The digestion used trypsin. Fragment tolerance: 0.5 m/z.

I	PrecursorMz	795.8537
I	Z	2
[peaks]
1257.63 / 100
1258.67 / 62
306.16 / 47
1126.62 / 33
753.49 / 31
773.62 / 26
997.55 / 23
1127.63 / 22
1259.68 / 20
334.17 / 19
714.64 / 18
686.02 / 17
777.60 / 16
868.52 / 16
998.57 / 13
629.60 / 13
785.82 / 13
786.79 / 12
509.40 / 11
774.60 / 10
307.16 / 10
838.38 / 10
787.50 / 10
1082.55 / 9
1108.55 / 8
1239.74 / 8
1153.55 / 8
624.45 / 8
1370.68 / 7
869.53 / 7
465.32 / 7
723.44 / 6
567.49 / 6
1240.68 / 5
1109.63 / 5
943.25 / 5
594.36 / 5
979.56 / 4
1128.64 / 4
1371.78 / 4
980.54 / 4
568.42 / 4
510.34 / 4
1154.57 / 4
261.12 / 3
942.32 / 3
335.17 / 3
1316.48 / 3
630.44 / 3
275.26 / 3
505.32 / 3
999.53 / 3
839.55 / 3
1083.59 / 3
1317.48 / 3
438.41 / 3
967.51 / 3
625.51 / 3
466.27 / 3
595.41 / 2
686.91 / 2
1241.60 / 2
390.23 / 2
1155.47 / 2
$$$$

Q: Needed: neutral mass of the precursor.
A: Using (m/z − 1.00728) × 2, the mass is 1589.693 Da.

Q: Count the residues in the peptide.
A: It contains 12 residues.

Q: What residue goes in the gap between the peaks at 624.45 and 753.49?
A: That is a gap of 129.04, so it matches glutamate (E) (residue mass 129.04).

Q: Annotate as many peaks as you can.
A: [(275.26, "y2"), (438.41, "y3"), (509.40, "y4"), (624.45, "y5"), (753.49, "y6"), (868.52, "y7"), (997.55, "y8"), (1126.62, "y9"), (1257.63, "y10"), (629.60, "y10++"), (1370.68, "y11"), (686.02, "y11++"), (334.17, "b2"), (465.32, "b3"), (594.36, "b4"), (723.44, "b5"), (838.38, "b6"), (967.51, "b7"), (1082.55, "b8"), (1153.55, "b9"), (1316.48, "b10"), (979.56, "y8-H2O"), (1108.55, "y9-H2O"), (306.16, "a2"), (466.27, "b3 M+1"), (510.34, "y4 M+1"), (595.41, "b4 M+1"), (625.51, "y5 M+1"), (839.55, "b6 M+1"), (869.53, "y7 M+1"), (998.57, "y8 M+1"), (1083.59, "b8 M+1"), (1127.63, "y9 M+1"), (1154.57, "b9 M+1"), (1258.67, "y10 M+1"), (1317.48, "b10 M+1"), (1371.78, "y11 M+1")]

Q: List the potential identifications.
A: [+57.0215]-YLMEEDEDAYKK
Confidence: fairly high, 85%
Other contenders: none found

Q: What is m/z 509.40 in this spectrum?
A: The peak at m/z 509.40 belongs to y4, i.e. the last 4 residues (AYKK), charge 1+.

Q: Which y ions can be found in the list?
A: y2, y3, y4, y5, y6, y7, y8, y9, y10 and y11.

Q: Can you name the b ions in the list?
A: b2, b3, b4, b5, b6, b7, b8, b9 and b10.